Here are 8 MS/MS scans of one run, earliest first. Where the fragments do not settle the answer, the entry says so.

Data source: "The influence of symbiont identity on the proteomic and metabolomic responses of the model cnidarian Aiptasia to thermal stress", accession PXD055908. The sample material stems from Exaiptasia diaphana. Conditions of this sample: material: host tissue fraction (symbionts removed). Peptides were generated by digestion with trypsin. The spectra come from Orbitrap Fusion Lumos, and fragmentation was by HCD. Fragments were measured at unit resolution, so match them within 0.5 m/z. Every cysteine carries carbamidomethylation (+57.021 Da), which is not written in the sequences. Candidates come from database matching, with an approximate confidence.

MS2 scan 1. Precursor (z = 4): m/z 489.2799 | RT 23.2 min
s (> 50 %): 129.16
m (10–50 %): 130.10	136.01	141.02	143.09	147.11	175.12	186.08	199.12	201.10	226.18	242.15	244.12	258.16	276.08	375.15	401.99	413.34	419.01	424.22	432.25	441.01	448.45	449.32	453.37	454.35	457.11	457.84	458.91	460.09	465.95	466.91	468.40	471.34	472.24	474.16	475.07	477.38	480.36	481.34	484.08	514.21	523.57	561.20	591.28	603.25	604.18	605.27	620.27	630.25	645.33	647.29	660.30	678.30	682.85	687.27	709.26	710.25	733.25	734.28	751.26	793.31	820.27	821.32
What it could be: no peptide assigned

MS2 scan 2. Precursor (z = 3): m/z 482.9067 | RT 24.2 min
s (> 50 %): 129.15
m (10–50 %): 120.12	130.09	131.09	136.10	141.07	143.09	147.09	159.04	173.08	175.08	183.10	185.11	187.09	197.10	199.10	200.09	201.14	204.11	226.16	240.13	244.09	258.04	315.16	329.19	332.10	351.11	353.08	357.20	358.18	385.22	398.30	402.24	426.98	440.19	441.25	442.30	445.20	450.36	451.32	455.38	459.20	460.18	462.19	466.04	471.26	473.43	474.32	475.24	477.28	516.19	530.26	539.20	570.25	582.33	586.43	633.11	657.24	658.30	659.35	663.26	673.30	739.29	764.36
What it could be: none found

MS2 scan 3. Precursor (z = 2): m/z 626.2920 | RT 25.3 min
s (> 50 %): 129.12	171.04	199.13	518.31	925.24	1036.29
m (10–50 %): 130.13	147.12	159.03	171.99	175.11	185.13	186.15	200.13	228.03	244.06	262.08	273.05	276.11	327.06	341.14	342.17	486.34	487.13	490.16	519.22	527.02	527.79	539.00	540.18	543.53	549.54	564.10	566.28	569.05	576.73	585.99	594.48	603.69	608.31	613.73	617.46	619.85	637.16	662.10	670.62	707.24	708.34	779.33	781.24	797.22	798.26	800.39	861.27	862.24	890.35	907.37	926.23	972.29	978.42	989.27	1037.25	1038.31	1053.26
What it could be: {"VVQGACM[+15.9949]DLDK": "good"}
Backbone bonds with an ion: 8 of 10; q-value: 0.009
Peak labels: 129.12: y(1)-18, 147.12: y(1), 171.04: a(2), 199.13: b(2), 244.06: y(2)-18, 262.08: y(2), 327.06: b(3), 490.16: y(4), 576.73: y(10)^2, 617.46: precursor-18^2, 637.16: y(5), 797.22: y(6), 907.37: y(8)-18, 925.24: y(8), 926.23: y(8) 13C, 972.29: b(9)-18, 1053.26: y(9)

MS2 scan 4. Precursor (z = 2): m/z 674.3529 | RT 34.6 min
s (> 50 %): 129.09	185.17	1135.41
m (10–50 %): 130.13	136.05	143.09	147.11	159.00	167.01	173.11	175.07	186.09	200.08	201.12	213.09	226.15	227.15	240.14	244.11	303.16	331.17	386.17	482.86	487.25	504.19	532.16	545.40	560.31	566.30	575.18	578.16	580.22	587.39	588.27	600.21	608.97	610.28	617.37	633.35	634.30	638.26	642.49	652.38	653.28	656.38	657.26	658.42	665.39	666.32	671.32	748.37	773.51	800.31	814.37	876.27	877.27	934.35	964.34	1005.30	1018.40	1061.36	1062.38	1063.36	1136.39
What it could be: {"IVSNGECTGVAIK": "firm"}
Backbone bonds with an ion: 7 of 12; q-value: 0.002
Peak labels: 129.09: y(1)-18, 147.11: y(1), 185.17: a(2), 213.09: b(2), 331.17: y(3), 386.17: a(4), 487.25: y(5), 588.27: y(6), 600.21: b(6), 665.39: precursor-18^2, 748.37: y(7), 934.35: y(9), 1135.41: y(11), 1136.39: y(11) 13C

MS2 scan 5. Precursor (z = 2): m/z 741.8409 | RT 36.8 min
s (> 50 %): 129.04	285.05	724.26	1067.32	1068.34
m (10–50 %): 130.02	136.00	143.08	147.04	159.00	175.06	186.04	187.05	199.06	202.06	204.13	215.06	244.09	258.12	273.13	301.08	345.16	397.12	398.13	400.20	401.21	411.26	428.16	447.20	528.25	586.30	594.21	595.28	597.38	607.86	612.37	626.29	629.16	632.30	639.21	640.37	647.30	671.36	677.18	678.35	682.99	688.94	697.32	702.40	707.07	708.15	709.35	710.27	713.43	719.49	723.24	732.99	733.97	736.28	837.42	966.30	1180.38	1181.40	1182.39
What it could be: {"NSTITEENFNDAK": "firm"}
Backbone bonds with an ion: 9 of 12; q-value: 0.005
Peak labels: 129.04: y(1)-18, 147.04: y(1), 202.06: b(2), 285.05: b(3)-18, 398.13: b(4)-18, 447.20: y(4), 594.21: y(5), 629.16: b(6)-17, 708.15: y(6), 732.99: precursor-18^2, 837.42: y(7), 966.30: y(8), 1067.32: y(9), 1068.34: y(9) 13C, 1180.38: y(10)

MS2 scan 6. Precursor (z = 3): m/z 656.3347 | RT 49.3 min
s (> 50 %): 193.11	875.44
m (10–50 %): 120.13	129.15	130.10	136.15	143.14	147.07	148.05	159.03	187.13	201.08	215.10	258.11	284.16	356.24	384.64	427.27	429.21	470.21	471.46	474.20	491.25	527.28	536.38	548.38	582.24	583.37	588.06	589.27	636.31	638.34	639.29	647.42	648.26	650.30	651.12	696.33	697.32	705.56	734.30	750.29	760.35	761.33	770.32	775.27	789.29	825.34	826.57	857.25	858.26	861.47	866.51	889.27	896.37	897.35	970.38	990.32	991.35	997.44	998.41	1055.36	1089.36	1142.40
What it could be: {"AQERENEITAELLDAHK": "firm"}
Backbone bonds with an ion: 9 of 16; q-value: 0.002
Peak labels: 129.15: y(1)-18, 147.07: y(1), 284.16: y(2), 429.21: b(7)^2, 470.21: y(4), 527.28: b(9)-18^2, 536.38: b(9)^2, 583.37: y(5), 636.31: b(11)^2, 650.30: precursor-18^3, 696.33: y(6), 825.34: y(7), 857.25: b(7), 858.26: b(7) 13C, 875.44: y(15)-18^2, 896.37: y(8), 970.38: b(8), 997.44: y(9), 998.41: y(9) 13C, 1142.40: b(10)

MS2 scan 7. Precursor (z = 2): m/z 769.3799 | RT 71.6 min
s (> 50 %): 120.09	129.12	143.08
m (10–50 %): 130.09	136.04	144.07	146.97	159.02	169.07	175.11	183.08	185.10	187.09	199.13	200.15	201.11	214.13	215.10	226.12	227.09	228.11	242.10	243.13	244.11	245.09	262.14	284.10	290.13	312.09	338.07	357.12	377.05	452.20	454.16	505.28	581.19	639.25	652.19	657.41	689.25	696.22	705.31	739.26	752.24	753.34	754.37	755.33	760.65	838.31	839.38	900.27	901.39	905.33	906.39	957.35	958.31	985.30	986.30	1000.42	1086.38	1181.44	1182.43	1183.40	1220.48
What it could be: {"[-17.0265]-QLLNEGFTFKDDK": "firm"}
Backbone bonds with an ion: 11 of 12; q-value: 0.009
Peak labels: 120.09: immonium F, 146.97: y(1), 262.14: y(2), 338.07: b(3), 377.05: y(3), 452.20: b(4), 505.28: y(4), 581.19: b(5), 652.19: y(5), 657.41: y(11)^2, 696.22: b(12)^2, 753.34: y(6), 754.37: y(6) 13C, 900.27: y(7), 957.35: y(8), 1086.38: y(9)

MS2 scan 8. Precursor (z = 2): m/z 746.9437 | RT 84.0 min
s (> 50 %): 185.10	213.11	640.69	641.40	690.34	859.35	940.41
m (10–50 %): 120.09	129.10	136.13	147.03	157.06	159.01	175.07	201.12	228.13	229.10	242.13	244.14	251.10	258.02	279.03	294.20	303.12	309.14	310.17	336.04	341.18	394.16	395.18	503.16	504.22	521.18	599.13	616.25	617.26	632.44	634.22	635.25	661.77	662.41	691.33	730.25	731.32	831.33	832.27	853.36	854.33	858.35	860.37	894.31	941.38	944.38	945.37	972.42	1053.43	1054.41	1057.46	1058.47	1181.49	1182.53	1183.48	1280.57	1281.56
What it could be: {"IVVGALSYPLSVFK": "firm"}
Backbone bonds with an ion: 7 of 13; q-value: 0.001
Peak labels: 120.09: immonium F, 129.10: y(1)-18, 136.13: immonium Y, 147.03: y(1), 185.10: a(2), 213.11: b(2), 294.20: y(2) or b(3)-18, 341.18: a(4), 640.69: y(12)^2, 690.34: y(6), 691.33: y(6) 13C, 853.36: y(7), 854.33: y(7) 13C, 940.41: y(8), 941.38: y(8) 13C, 1053.43: y(9), 1054.41: y(9) 13C, 1181.49: y(11), 1182.53: y(11) 13C, 1280.57: y(12), 1281.56: y(12) 13C